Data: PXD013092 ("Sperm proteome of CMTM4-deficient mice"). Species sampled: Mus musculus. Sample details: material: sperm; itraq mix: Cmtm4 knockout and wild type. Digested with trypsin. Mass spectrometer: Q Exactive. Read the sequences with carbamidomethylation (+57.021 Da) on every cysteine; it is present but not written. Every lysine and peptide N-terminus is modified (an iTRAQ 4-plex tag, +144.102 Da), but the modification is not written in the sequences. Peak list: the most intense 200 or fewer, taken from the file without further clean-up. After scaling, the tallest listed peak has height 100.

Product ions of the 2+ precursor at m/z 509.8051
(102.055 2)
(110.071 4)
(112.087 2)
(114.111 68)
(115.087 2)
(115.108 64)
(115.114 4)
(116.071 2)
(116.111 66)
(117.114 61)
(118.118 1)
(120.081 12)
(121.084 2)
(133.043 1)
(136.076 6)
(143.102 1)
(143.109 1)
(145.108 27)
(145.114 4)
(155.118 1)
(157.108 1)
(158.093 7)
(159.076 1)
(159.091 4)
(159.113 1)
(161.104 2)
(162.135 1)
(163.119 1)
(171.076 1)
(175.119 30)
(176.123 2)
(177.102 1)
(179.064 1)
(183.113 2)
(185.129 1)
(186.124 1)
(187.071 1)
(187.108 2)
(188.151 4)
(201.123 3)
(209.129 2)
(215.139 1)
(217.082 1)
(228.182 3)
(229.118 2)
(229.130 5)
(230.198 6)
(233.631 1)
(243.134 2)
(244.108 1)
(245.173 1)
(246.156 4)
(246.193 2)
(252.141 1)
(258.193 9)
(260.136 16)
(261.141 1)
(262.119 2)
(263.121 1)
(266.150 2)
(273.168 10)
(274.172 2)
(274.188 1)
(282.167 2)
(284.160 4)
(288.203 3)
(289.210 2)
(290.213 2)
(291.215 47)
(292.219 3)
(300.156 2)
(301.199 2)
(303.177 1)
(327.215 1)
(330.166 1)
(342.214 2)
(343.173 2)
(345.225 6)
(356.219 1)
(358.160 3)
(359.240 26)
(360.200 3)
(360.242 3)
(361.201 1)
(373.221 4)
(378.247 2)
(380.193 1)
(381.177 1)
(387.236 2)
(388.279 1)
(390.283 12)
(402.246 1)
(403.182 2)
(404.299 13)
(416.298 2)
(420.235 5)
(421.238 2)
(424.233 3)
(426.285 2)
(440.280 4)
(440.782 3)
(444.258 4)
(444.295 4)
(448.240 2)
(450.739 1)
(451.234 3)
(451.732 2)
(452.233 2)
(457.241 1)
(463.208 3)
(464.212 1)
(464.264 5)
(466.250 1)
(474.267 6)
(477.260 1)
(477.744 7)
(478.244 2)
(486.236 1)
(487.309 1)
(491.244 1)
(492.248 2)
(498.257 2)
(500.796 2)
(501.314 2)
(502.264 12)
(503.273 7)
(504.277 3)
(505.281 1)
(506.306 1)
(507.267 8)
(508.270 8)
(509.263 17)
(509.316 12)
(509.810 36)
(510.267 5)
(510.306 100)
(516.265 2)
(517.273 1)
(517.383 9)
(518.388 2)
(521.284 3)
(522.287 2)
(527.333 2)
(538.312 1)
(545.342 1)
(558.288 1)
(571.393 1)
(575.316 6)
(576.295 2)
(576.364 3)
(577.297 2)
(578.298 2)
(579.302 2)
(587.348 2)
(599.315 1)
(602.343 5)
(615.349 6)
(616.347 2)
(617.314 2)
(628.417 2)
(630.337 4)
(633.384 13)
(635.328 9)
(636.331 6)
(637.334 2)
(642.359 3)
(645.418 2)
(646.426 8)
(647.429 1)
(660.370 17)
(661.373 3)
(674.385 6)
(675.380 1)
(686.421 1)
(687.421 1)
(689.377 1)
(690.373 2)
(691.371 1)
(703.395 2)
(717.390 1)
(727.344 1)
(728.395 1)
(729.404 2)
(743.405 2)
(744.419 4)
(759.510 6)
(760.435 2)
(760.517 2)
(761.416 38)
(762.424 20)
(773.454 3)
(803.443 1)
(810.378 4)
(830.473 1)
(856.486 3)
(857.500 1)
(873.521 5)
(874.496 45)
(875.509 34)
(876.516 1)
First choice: LSVTDLAR
ID confidence: 99%
Other possibilities: none
Calculated mass: 1017.5940 Da
Error: +1.6 ppm
Bonds covered: 7 of 7
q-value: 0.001
Taxon: Mus musculus
Neutral mass: 1017.596 Da
Specificity: one end was not made by the enzyme
Order taken from the database: none
Assigned peaks:
reporter ion	114.111
reporter ion	116.111
reporter ion	115.108
reporter ion	117.114
y7	761.416
y1	175.119
cleaved tag	145.108
y3	359.240
y7 isotope	762.424
b5	660.370
b1	258.193
y1-NH3	158.093
y6	674.385
y5	575.316
a1	230.198
b2	345.225
y4	474.267
y2-NH3	229.130
y2	246.156
b3	444.295
reporter ion	115.114
b5-H2O	642.359
y3 isotope	360.242
b6	773.454
b5 isotope	661.373
prec-H2O^2+	500.796
y7-H2O	743.405
y1 isotope	176.123
internal DLA	300.156
b3-H2O	426.285
a3	416.298
b4-H2O	527.333
immonium R-NH3	112.087
internal SVTD	403.182
y3-NH3	342.214
b4	545.342
y1-H2O	157.108
b2-H2O	327.215
internal TDL	330.166
y5-NH3	558.288
reporter ion isotope	118.118
y4-NH3	457.241